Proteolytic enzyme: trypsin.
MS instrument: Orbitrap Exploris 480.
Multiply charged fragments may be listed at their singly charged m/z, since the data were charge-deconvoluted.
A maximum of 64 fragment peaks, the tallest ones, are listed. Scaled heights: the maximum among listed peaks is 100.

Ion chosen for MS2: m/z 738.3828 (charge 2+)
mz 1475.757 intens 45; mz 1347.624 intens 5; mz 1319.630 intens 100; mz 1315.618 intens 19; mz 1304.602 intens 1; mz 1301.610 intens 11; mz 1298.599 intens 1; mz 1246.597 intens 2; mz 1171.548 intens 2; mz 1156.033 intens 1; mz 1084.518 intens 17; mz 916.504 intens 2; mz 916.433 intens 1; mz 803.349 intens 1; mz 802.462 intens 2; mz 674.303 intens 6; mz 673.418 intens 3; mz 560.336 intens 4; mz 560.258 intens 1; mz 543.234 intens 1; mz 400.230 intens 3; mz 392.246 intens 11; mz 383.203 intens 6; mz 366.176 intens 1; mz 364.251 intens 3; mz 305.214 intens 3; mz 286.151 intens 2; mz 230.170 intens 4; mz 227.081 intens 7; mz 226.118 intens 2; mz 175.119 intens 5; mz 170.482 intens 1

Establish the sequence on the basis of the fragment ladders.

Precursor m/z 738.3828, charge 2+, neutral mass 1474.751 Da.

In the y series, reading runs from the C-terminus and begins at water plus a proton (19.018):
y1 175.119: +156.101 = R
y3 400.230: +225.111 = possibly P + Q (order not shown)
y4 560.258: +160.028 = C(+57.02)
y5 674.303: +114.045 = N
y6 803.349: +129.046 = E
y7 916.433: +113.084 = L/I
y9 1084.518: +168.085 = possibly A + P (order not shown)
MH+ exceeds the last y ion by 391.24, corresponding to S with the terminal +304.21

b ions: N-terminus first, starting mass one proton (1.007):
b1 392.246: +391.239 = S with the terminal +304.21
b3 560.336: +168.090 = possibly A + P (order not shown)
b4 673.418: +113.082 = L/I
b5 802.462: +129.044 = E
b6 916.504: +114.042 = N

These steps get as far as (tmtpro)-S(168.090 Da)LENC(cam)(225.111 Da)R, leaving the gaps open. Read L as L or I.

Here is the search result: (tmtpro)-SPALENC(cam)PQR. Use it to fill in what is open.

The gap of 168.090 is PA, calculated 168.090.
The gap of 225.111 is PQ, calculated 225.111.
The peptide's calculated mass is 1474.752 Da.

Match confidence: 0.99
What each peak is: 1475.757 -> parent; 1084.518 -> y9; 392.246 -> b1; 674.303 -> y5; 383.203 -> y3-NH3; 175.119 -> y1; 560.336 -> b3; 673.418 -> b4; 305.214 -> whole tag; 364.251 -> a1; 400.230 -> y3; 802.462 -> b5; 286.151 -> y2-NH3; 916.504 -> b6; 803.349 -> y6; 916.433 -> y7; 543.234 -> y4-NH3; 560.258 -> y4